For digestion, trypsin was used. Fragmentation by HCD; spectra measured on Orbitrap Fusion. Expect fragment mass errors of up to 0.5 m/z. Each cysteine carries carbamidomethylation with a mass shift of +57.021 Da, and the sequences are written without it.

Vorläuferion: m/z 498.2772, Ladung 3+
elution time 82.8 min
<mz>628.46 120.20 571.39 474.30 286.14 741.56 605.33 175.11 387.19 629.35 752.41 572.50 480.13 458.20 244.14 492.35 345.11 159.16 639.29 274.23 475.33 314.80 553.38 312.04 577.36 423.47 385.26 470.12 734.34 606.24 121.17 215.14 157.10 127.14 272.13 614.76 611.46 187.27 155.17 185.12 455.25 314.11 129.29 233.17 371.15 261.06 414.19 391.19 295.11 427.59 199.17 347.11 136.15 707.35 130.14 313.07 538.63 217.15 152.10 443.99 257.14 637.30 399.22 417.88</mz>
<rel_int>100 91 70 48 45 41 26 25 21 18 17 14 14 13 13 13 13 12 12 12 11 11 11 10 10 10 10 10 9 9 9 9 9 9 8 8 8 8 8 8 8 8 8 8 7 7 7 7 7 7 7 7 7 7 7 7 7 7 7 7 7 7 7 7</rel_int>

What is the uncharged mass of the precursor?
1491.810 Da, where the mass equals 3 times (m/z − 1.00728).

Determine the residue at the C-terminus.
It is arginine (R).

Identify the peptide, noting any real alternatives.
ITDQFFLGPSLVR [almost certain]

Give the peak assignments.
120.20: imm F
157.10: y1-18
175.11: y1
187.27: a2
215.14: b2
257.14: y2-17
274.23: y2
286.14: y5^2
314.80: y6^2
387.19: y3
458.20: b4
474.30: y4
475.33: y4 M+1
492.35: precursor-18^3
553.38: y5-18
571.39: y5
572.50: y5 M+1
577.36: a5
605.33: b5
606.24: b5 M+1
628.46: y6
629.35: y6 M+1
734.34: b6-18
741.56: y7
752.41: b6